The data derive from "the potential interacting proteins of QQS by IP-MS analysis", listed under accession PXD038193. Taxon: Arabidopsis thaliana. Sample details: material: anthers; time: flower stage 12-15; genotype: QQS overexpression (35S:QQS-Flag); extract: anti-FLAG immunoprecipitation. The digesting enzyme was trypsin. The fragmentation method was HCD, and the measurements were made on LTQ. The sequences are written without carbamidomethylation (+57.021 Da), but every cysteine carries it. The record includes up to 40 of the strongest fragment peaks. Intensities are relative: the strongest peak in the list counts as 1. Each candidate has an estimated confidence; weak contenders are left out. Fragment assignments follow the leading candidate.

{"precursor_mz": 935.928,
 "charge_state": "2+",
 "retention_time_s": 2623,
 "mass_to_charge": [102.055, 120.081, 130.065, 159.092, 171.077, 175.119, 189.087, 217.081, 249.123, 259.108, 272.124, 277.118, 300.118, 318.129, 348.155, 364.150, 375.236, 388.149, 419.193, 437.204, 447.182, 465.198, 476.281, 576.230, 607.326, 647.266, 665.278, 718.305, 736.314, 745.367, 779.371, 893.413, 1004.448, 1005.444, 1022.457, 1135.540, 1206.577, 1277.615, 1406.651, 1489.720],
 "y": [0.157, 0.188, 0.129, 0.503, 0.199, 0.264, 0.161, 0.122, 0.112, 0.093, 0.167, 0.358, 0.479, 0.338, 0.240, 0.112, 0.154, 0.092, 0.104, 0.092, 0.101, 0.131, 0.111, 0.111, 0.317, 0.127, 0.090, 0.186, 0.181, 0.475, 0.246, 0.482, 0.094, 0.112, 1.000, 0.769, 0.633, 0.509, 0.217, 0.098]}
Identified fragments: y9 1022.457, y10 1135.540, y11 1206.577, y12 1277.615, y8 893.413, b3-H2O 300.118, internal EF 277.118, b3 318.129, y5 607.326, y1 175.119, y7 779.371, internal FEA 348.155, y13 1406.651, b2-H2O 171.077, immonium F 120.081, b7-H2O 718.305, b7 736.314, internal EAA 272.124, b2 189.087, immonium E 102.055, y3 375.236, b4 465.198, b6-H2O 647.266, internal SE 217.081, internal EF-CO 249.123, y9-H2O isotope 1005.444, internal SEF 364.150, y4 476.281, b5-H2O 576.230, internal FEAA 419.193, b4-H2O 447.182, y9-H2O 1004.448, internal EF-H2O 259.108, a4 437.204, b6 665.278
Suggested sequence: TSEFEAAIENGDMTSLR (almost certain, 99%)
Modified residues: none | Molecular formula: C77H123N21O31S | Share of listed intensity explained: 87% | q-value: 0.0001 | Measured neutral mass: 1869.841 Da | Residues whose order the peaks leave open: T1-S2, G11-D12, S15-L16